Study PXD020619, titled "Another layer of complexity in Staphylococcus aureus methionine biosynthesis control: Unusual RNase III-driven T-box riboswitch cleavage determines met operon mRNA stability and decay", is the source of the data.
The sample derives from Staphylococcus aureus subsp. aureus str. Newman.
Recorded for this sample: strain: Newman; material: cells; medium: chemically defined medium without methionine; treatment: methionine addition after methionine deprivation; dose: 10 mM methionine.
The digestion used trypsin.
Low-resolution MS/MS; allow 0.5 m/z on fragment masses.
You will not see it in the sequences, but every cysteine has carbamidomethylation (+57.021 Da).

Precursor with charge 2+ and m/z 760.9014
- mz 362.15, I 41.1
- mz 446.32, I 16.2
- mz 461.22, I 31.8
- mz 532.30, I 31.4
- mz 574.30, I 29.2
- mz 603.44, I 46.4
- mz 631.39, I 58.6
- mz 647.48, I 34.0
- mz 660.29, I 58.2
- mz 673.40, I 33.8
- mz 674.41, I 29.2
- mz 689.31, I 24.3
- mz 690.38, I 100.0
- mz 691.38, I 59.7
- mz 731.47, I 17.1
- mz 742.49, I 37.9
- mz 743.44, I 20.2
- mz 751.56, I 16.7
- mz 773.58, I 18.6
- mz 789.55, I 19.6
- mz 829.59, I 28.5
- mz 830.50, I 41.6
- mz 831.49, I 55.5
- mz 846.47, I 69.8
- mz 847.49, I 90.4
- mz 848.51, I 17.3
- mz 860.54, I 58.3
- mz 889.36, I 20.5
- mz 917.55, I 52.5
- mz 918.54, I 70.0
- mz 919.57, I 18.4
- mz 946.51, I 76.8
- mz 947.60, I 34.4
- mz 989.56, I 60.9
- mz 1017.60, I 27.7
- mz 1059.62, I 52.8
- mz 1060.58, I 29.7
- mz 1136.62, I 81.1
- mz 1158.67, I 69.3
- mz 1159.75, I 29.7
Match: VDAVFESIQNSLAK
Reliability: high
Molecular formula: C67H109N17O23
Theoretical neutral mass: 1519.7882 Da
Precursor error: +0.0 ppm
Explained intensity: 18%
Bond coverage: 5 of 13
Protein's organism: Staphylococcus aureus
Order taken from the database: V1-V4, Q9-K14
Interpreted peaks:
532.30	y5+ or b5+
660.29	y6+
773.58	y7+
860.54	y8+
989.56	y9+
1136.62	y10+